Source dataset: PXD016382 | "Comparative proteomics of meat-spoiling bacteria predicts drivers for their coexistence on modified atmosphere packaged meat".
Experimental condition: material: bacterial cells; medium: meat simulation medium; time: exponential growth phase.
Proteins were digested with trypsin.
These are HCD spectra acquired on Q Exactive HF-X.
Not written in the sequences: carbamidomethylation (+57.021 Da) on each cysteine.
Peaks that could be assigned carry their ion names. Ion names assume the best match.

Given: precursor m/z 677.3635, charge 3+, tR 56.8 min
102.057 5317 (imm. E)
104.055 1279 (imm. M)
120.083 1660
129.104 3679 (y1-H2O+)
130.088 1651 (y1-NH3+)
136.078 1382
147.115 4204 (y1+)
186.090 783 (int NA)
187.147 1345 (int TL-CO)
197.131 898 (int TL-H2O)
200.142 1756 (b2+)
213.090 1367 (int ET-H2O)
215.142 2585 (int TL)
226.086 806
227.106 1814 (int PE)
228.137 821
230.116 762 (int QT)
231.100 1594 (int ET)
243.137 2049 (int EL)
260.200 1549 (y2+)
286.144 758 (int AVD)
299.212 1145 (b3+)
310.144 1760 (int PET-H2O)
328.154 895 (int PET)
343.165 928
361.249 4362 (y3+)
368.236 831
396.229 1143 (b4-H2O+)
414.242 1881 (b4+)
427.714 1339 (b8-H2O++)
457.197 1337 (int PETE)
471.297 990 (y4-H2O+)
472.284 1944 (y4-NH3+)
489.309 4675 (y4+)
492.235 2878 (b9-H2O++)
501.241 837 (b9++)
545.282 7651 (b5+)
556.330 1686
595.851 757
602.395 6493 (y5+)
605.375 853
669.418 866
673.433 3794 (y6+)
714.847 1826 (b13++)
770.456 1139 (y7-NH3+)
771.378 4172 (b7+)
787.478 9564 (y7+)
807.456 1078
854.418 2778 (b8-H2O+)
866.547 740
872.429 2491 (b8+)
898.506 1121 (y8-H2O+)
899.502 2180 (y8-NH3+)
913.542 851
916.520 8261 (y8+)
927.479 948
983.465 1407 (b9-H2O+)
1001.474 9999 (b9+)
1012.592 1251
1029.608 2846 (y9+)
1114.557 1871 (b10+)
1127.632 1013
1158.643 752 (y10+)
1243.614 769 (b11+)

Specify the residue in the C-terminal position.
Lysine (K)

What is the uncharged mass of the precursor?
That works out to 2029.069 Da: (m/z − 1.00728) × 3.

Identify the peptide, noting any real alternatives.
KAVDMPETELENAIQTLK
Confidence in the match: almost certain, 99%
Likely also present: NIDVMLLGPQVR (2+), giving b2+ 228.137, b3+ 343.165, y5+ 556.330, y8+ 913.542, y10+ 1127.632